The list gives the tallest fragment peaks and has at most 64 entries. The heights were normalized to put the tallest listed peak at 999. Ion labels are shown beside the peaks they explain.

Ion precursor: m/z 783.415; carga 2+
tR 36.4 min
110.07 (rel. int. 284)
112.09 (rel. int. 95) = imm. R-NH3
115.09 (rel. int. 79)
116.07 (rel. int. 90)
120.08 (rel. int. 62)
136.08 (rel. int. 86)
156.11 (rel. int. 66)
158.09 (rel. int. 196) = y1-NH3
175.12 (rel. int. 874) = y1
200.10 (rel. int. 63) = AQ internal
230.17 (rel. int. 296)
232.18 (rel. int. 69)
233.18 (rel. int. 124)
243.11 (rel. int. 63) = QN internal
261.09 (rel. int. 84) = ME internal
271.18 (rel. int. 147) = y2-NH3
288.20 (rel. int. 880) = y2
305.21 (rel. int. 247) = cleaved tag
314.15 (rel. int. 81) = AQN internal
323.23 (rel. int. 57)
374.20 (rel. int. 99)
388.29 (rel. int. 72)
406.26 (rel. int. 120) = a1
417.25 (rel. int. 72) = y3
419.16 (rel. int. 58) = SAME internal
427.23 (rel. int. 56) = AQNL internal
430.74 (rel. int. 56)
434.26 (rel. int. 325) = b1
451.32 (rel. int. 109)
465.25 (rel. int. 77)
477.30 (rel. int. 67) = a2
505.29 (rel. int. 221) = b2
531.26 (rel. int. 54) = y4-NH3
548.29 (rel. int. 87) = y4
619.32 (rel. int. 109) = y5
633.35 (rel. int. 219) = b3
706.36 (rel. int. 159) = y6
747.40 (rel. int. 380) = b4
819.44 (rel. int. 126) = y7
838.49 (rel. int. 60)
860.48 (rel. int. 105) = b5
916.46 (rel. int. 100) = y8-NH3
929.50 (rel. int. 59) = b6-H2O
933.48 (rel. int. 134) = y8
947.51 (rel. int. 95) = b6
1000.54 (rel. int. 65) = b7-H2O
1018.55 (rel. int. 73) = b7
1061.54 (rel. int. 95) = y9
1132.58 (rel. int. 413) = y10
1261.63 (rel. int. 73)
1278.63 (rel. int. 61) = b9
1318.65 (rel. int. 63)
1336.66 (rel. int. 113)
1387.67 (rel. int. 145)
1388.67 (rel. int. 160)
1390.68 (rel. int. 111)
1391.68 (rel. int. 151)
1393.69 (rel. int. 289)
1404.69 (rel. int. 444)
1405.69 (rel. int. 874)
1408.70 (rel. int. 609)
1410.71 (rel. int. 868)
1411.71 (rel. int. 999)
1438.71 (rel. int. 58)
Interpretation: (tmtpro)-EAQNLSAMEIR
Est. probability: 99%
Alternative assignments: nothing close
Formula: C59[13C]7H113N17[15N]2O22S
Calculated monoisotopic mass: 1564.8204 Da
Explained intensity: 47%
Bond coverage: 10 of 10
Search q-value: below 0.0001
Taxon: Homo sapiens

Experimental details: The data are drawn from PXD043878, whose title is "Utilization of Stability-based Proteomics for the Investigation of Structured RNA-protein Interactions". Sample origin: Homo sapiens. Sample details: strain: LNCaP; material: nuclear lysate. The protein sample was treated with trypsin for digestion. Fragmentation by HCD; spectra measured on Orbitrap Exploris 480.